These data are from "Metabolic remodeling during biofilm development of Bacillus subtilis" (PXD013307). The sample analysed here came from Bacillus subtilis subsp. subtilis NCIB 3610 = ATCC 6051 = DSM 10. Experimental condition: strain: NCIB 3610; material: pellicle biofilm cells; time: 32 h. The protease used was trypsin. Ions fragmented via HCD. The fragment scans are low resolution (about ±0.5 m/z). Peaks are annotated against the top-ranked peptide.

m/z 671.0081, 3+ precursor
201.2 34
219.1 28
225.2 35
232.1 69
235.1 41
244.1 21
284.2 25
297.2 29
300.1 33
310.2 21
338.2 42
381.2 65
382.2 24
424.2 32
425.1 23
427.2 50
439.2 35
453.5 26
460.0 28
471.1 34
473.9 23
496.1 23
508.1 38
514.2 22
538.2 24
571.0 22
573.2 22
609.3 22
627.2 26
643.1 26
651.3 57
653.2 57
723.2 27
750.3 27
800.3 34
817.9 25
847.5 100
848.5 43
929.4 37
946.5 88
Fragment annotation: y3 +YTR at 439.2 | y4 +V at 538.2 | y5 +L at 651.3 | y6 +V at 750.3 | y7 +P at 847.5 | y14^2 at 817.9 | b2 +SM at 219.1 | b6 at 627.2 | b5-H2O at 496.1 | b6-H2O at 609.3 | b5 or b10^2 at 514.2 | y7+i at 848.5
Hits:
1. SMASHILN[Deamidated]DGHPVLVYTR (confidence 85%)
Modified residues: deamidation on N8 | Mass error: +1.6 ppm | Share of listed intensity explained: 30% | Cleavages seen: 8 of 17 | Protein match: Uncharacterized oxidoreductase YkwC (ykwC, O34948) | Observed mass: 2010.002 Da